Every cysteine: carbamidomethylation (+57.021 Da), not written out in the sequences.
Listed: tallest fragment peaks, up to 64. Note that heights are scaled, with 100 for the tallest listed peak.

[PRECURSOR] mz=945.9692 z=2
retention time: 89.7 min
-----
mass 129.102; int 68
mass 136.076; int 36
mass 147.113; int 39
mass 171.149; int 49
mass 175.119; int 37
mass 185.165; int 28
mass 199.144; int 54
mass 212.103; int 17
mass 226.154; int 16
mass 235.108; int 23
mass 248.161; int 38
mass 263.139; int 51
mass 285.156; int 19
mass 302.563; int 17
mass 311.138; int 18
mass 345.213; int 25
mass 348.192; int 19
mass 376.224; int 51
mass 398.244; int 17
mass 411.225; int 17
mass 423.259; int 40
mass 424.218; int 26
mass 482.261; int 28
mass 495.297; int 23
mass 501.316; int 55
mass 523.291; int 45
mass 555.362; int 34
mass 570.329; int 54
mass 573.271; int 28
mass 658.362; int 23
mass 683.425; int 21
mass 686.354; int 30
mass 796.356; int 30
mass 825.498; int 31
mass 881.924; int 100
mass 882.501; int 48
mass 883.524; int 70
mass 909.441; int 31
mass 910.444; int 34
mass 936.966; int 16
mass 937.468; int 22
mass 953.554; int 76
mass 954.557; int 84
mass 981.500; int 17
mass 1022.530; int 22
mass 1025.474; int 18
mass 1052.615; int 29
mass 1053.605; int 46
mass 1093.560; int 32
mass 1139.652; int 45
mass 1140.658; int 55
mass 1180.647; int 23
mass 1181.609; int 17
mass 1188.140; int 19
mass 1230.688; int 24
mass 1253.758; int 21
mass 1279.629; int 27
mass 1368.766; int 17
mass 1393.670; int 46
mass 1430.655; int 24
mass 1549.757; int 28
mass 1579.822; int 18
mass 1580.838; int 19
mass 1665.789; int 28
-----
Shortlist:
1) KPPTAEELDAELDAYTK | high, 99%
PTMs: none | Formula: C83H131N19O31 | Matched intensity: 22% | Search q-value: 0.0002 | Taxon: Tenebrio molitor | Neutral mass: 1889.924 Da
Peak annotations: 129.102 y1-18 | 136.076 Y immonium | 147.113 y1 | 226.154 b2 | 248.161 y2 | 411.225 y3 | 482.261 y4 | 495.297 b5 | 881.924 y16(2+) | 910.444 y8 | 936.966 prec-18(2+) | 937.468 prec-18(2+) 13C | 1025.474 y9 | 1665.789 y15

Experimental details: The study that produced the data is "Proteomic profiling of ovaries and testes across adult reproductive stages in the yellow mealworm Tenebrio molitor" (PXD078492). Species of origin: Tenebrio molitor. Conditions of this sample: material: ovary; time: 1 days post-eclosion. Digest: trypsin. Fragmentation by HCD; spectra measured on Q Exactive HF.